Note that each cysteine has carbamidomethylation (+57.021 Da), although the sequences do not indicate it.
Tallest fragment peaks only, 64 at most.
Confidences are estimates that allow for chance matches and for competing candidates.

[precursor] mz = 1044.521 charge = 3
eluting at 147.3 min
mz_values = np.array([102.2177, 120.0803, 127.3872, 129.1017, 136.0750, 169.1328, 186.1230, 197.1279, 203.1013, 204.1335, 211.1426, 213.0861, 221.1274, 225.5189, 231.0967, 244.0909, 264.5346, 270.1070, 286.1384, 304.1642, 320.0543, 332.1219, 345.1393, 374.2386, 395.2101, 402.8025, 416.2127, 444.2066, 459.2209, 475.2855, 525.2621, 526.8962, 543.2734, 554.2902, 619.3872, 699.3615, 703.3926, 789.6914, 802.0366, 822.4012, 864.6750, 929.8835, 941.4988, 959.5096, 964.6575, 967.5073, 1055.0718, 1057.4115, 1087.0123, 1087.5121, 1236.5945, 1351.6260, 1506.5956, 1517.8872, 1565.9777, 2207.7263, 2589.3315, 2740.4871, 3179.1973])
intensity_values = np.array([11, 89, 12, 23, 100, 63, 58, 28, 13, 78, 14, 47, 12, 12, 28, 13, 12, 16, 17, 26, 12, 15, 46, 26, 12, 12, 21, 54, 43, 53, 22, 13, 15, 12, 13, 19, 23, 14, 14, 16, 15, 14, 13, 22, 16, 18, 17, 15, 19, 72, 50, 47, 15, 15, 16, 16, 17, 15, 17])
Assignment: TENVVGVFLPVFDSYIDGPDTYDLTGLGK
Confidence: strong
Other candidates: -
Mods: none
Elemental formula: C144H215N31O47
Calculated monoisotopic mass: 3130.5387 Da
Source protein: BMA-VHA-14 (bma-vha-14, A0A0K0IZD9)
Taxon: Brugia malayi
Stretches of unproven order: T1-E2, G6-V7, F8-L9, P10-I16, G18-D20, T21-Y22, D23-L24, G26-L27, G28-K29
Assignments: 204.1335 -> y2 | 374.2386 -> y4 | 475.2855 -> y5 | 703.3926 -> y7 | 967.5073 -> y9 | 1236.5945 -> y12 | 1351.6260 -> y13 | 1087.0123 -> y20^2 | 231.0967 -> b2 | 345.1393 -> b3 | 444.2066 -> b4 | 543.2734 -> b5 | 699.3615 -> b7 | 959.5096 -> b9 | 129.1017 -> y1-H2O | 186.1230 -> y2-H2O | 213.0861 -> b2-H2O | 525.2621 -> b5-H2O | 941.4988 -> b9-H2O | 203.1013 -> a2 | 416.2127 -> a4 | 169.1328 -> PV-CO internal | 197.1279 -> PV internal | 211.1426 -> LP internal | 244.0909 -> EN internal | 270.1070 -> DGP internal | 286.1384 -> IDG internal | 304.1642 -> GVF internal | 459.2209 -> PVFD internal | 120.0803 -> imm. F | 136.0750 -> imm. Y

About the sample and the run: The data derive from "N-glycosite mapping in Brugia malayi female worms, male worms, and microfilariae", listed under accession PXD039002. Sample origin: Brugia malayi. Sample conditions: material: whole worms; time: adult female; treatment: PNGase F deglycosylation in 18O water; extract: total tryptic peptides (no enrichment). Proteolysis was carried out with trypsin. The fragmentation method was HCD, and the measurements were made on Q Exactive.